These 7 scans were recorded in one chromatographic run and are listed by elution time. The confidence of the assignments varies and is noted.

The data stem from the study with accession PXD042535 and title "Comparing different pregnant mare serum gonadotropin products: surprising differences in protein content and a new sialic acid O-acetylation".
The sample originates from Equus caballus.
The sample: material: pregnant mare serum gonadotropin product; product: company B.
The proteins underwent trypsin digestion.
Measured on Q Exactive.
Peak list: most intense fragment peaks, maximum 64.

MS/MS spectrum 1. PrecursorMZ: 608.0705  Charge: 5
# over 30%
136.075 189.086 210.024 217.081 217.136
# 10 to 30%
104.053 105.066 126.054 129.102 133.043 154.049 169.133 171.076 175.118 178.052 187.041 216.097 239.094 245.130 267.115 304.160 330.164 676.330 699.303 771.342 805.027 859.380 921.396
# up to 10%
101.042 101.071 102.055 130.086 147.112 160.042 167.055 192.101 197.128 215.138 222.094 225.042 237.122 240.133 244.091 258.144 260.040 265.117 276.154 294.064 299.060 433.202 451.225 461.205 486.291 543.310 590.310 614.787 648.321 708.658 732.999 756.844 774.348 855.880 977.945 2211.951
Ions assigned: no ion series assigned
Peptide matches: not identified

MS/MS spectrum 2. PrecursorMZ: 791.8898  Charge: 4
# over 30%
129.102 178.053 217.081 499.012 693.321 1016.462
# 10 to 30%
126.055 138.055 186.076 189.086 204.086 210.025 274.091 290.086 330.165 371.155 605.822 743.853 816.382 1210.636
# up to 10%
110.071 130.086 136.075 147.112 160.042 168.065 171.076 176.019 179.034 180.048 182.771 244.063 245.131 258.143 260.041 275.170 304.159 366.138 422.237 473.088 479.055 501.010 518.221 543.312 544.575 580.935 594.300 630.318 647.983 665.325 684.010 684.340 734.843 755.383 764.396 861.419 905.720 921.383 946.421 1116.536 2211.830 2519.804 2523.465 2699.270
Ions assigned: y1 147.112; y6 630.318; y8 816.382; y10 1016.462; b12(2+) 594.300; b15(2+) 755.383; b17(2+) 861.419; b20(3+) 684.010; y1-18 129.102; y1-17 130.086; imm. H 110.071; b20(3+) 13C 684.340
Peptide matches:
- KLTSGPSSGN[Deamidated]KEPPQPDLNTVAEGETSHASK [70%]

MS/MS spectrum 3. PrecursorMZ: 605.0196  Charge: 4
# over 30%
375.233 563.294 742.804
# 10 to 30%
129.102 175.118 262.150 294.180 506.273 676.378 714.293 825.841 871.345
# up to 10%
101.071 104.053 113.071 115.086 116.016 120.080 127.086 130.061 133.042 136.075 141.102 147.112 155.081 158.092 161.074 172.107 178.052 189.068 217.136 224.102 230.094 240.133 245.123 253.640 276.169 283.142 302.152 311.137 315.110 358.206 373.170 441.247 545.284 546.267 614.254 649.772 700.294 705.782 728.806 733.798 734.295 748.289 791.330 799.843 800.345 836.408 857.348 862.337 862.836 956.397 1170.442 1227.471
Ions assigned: no ion series assigned
Peptide matches: none found

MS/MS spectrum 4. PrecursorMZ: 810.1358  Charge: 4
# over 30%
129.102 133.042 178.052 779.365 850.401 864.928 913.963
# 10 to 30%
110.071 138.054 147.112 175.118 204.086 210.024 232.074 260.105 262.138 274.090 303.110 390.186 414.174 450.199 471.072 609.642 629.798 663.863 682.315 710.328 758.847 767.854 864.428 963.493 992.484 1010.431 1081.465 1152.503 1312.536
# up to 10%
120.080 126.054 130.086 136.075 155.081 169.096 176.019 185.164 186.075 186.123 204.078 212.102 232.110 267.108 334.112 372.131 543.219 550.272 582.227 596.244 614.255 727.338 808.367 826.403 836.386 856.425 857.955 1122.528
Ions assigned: y1 175.118; y6 682.315; y7 779.365; y7(2+) 390.186; y8 850.401; y9 1010.431; y10 1081.465; y11 1152.503; y12 1312.536; b1 186.123; b17(2+) 864.428; b18(2+) 913.963; b18(3+) 609.642; b19(2+) 963.493; internal C[Carbamidomethyl]AA 303.110; imm. F 120.080; imm. C(cam) 133.042; b17(2+) 13C 864.928
Peptide matches:
- [Carbamidomethyl]-KC[Carbamidomethyl]PPGFGVAKPGTATSNVVC[Carbamidomethyl]AAC[Carbamidomethyl]APGTFSDR [15%]
- K[Carbamidomethyl]C[Carbamidomethyl]PPGFGVAKPGTATSNVVC[Carbamidomethyl]AAC[Carbamidomethyl]APGTFSDR [10%]
- KC[Carbamidomethyl]PPGFGVAK[Carbamidomethyl]PGTATSNVVC[Carbamidomethyl]AAC[Carbamidomethyl]APGTFSDR [5%]
These differ only in where the modification sits.

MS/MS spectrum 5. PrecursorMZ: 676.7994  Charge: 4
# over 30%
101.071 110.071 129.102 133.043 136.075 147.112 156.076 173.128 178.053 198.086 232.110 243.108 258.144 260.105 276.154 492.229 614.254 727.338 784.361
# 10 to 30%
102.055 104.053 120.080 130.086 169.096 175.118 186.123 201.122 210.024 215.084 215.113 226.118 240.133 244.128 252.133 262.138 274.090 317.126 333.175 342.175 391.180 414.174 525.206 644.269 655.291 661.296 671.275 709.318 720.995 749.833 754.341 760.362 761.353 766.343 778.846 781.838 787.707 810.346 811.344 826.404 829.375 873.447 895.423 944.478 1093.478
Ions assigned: y1 147.112; y2 276.154; y3 391.180; y4 492.229; y5 655.291; y12(2+) 781.838; y13(2+) 810.346; b3 414.174; b5 614.254; b6 727.338; b7 826.404; y1-18 129.102; y1-17 130.086; y2-18 258.144; y12-64(2+) 749.833; b4-18 525.206; b13-17(2+) 778.846; a1 102.055; internal C[Carbamidomethyl]VG 317.126; imm. M 104.053; imm. H 110.071; imm. F 120.080; imm. C(cam) 133.043; imm. Y 136.075
Peptide matches:
- EFHEAIVC[Carbamidomethyl]VGMDK[Carbamidomethyl]SEIM[Oxidation]YTDEK [30%]
- EFHEAIVC[Carbamidomethyl]VGM[Carbamidomethyl]DKSEIM[Oxidation]YTDEK [20%]
- EFHEAIVC[Carbamidomethyl]VGMDKSE[Carbamidomethyl]IM[Oxidation]YTDEK [15%]
- EFHEAIVC[Carbamidomethyl]VGMD[Carbamidomethyl]KSEIM[Oxidation]YTDEK [15%]
These differ only in where the modification sits.

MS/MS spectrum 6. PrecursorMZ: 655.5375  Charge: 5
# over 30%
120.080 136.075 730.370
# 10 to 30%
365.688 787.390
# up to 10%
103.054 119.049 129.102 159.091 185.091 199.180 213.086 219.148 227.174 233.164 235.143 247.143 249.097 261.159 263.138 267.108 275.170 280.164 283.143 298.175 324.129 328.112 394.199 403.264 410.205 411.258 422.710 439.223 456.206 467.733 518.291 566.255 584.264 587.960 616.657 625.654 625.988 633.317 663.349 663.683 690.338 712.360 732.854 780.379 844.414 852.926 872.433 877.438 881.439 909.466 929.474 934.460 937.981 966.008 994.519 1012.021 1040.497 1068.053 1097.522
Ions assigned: y2 275.170; y3 403.264; y4 518.291; y5 633.317; y6 730.370; y6(2+) 365.688; y7 877.438; y7(2+) 439.223; y8 1040.497; b2 267.108; b11(2+) 732.854; b14(2+) 881.439; b14(3+) 587.960; b15(2+) 937.981; b15(3+) 625.654; b16(2+) 994.519; b16(3+) 663.349; b17(2+) 1068.053; b17(3+) 712.360; y1-18 129.102; b2-18 249.097; b14-18(2+) 872.433; b15-17(2+) 929.474; internal PS 185.091; internal II-28 199.180; internal DP 213.086; internal FV-28 219.148; internal II 227.174; internal LF-28 233.164; internal VY-28 235.143; internal FV 247.143; internal LF 261.159; internal VY 263.138; internal PSI-18 280.164; internal PSI 298.175; internal PDD 328.112; internal FVY 410.205; internal PSII 411.258; internal PDDK 456.206; internal PDDKQ 584.264; imm. F 120.080; imm. Y 136.075; imm. W 159.091; b15(3+) 13C 625.988; b16(3+) 13C 663.683
Peptide matches:
- EHIGHVWFTK[Glutaryl]DPSIILFVYFPDDKQK [70%]

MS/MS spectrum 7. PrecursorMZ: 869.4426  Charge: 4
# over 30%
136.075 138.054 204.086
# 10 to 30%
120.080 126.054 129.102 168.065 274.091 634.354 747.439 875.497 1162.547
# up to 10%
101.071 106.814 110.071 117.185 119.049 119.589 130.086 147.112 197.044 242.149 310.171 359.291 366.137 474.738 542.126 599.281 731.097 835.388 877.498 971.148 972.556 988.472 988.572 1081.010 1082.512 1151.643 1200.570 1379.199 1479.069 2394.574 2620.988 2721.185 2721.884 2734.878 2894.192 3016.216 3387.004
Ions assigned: y1 147.112; y5 634.354; y6 747.439; y7 875.497; y8 988.572; y9 1151.643; b7 835.388; b8(2+) 474.738; b20(2+) 1081.010; b21(2+) 1162.547; y1-18 129.102; y1-17 130.086; b9-17 988.472; internal LQ 242.149; imm. Q 101.071; imm. H 110.071; imm. F 120.080; imm. Y 136.075
Peptide matches:
- RTDEVYALGAFDGLHTVEGQ[Deamidated]YYLQIC[Carbamidomethyl]TLLK [50%]
- RTDEVYALGAFDGLHTVEGQYYLQIC[Carbamidomethyl]TLLK via the M+1 peak [35%]
Deamidation and a 13C precursor both add about 1 Da.